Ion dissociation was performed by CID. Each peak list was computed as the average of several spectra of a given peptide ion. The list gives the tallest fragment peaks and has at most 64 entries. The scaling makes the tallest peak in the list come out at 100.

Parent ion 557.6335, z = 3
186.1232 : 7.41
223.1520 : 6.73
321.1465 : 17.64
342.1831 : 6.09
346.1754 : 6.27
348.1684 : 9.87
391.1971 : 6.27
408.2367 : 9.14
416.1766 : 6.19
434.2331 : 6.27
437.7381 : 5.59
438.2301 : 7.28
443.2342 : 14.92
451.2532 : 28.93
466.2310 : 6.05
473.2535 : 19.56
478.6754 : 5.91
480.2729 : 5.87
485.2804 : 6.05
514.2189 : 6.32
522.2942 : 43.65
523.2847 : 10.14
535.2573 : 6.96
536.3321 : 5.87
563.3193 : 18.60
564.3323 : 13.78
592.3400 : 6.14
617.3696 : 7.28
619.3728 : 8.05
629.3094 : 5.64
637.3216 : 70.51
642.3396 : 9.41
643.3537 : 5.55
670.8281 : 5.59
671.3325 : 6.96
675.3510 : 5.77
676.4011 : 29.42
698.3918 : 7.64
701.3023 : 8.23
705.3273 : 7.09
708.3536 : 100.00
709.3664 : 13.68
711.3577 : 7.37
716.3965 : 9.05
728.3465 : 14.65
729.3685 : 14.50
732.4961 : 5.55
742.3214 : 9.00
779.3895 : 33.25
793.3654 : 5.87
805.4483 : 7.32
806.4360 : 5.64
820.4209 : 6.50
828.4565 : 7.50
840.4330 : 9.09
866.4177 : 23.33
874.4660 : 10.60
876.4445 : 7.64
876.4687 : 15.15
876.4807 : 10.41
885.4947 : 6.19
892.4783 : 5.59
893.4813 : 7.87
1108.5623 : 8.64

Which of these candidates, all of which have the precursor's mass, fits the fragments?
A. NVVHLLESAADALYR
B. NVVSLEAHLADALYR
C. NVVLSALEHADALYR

A
The counts of b and y ions that match are 12 for A, 6 for B and 5 for C.

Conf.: 99%
Labelled peaks: y6 = 708.3536, y5 = 637.3216, y4 = 522.2942, y7 = 779.3895, b6 = 676.4011, y3 = 451.2532, y8 = 866.4177, b9-H2O(2+) = 473.2535, b5 = 563.3193, y2-NH3 = 321.1465, y13(2+) = 729.3685, b5 isotope = 564.3323, y6 isotope = 709.3664, b8-H2O = 874.4660, y10 = 1108.5623, a2 = 186.1232, b7 = 805.4483, b8-NH3(2+) = 438.2301, y12-NH3(2+) = 671.3325, y6-NH3(2+) = 346.1754, y3-NH3 = 434.2331, b8-H2O(2+) = 437.7381, y12-H2O(2+) = 670.8281, b8 = 892.4783